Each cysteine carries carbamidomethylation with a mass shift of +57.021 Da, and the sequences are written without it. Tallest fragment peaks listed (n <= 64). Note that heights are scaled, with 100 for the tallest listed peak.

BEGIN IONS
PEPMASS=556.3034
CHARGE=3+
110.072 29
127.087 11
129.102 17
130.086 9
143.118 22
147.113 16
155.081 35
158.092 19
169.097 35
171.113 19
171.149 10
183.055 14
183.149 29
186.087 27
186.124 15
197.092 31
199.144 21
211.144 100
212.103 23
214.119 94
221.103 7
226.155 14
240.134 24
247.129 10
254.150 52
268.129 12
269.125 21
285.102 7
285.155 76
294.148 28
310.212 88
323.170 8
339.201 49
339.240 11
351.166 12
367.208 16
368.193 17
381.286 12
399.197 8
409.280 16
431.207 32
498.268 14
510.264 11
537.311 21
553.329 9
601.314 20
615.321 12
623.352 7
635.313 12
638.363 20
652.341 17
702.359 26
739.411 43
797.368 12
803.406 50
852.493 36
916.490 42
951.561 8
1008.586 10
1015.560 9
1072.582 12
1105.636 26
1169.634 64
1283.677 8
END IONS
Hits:
#1 VNAVNPGVITTGIHM[+15.9949]K, 99%
Mods: oxidation on M15 | Formula: C72H123N21O22S | Protein match: 3-oxoacyl-[acyl-carrier-protein] reductase FabG-like (LOC118268206, A0A2H1WLI7) | Species: Spodoptera frugiperda
Assigned peaks:
110.072: Imm-H
129.102: y1-H2O
130.086: y1-NH3
147.113: y1
186.124: a2
197.092: b2-NH3
214.119: b2
254.150: internal-PGV
268.129: b3-NH3
269.125: internal-NPG
285.155: b3
294.148: y2
367.208: y3-CH4SO
368.193: internal-VNPG
399.197: internal-NAVN
431.207: y3
498.268: b5
537.311: y5-CH4SO
601.314: y5
635.313: b7-NH3
638.363: y6-CH4SO
652.341: b7
702.359: y6
739.411: y7-CH4SO
803.406: y7
852.493: y8-CH4SO
916.490: y8
951.561: y9-CH4SO
1008.586: y10-CH4SO
1015.560: y9
1072.582: y10
1105.636: y11-CH4SO
1169.634: y11
1283.677: y12

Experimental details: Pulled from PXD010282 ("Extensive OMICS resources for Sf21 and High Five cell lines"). The study covers Spodoptera frugiperda and Trichoplusia ni. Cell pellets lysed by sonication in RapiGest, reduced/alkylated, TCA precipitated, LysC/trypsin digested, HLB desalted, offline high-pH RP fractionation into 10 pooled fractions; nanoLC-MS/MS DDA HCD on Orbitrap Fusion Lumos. Conditions of this sample: strain: Sf21; material: cells; extract: tryptic peptides, high pH reversed-phase prefractionated; method: MaxQuant Andromeda peak list, HCD FTMS. The digestion used trypsin. Charge deconvolution was applied to those fragments whose charge was readable.